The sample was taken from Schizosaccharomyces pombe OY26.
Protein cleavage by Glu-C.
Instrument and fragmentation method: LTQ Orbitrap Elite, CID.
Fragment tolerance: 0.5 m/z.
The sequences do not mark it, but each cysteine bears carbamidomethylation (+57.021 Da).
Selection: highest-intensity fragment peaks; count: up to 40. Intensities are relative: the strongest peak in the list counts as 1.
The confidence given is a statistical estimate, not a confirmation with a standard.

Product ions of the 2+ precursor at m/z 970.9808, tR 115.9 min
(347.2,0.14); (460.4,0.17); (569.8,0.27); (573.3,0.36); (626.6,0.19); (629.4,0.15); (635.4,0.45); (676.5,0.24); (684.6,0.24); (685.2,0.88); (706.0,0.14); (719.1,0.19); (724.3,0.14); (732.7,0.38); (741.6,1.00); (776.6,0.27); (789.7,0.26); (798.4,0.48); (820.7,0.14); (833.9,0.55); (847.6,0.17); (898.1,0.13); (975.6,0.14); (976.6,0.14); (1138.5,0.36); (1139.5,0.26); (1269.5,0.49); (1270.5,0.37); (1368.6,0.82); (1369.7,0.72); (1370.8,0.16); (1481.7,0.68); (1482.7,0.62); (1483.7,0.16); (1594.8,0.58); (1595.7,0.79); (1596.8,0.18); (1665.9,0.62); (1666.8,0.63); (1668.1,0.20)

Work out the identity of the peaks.
347.2: y3, 573.3: y5, 629.4: b6, 847.6: b8, 975.6: b9, 1138.5: b10, 569.8: b10++, 1269.5: b11, 635.4: b11++, 1368.6: b12, 1481.7: b13, 1594.8: b14, 1665.9: b15, 1139.5: b10 13C, 1270.5: b11 13C, 1369.7: b12 13C, 1482.7: b13 13C, 1666.8: b15 13C

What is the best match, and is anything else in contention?
NAARTDFAQYMVLLAQE
P(correct): 0.99
Competing matches: -

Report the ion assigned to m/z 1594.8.
m/z 1594.8: b14, the first 14 residues (NAARTDFAQYMVLL), charge 1+.

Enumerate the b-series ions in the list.
b6, b8, b9, b10, b11, b12, b13, b14 and b15.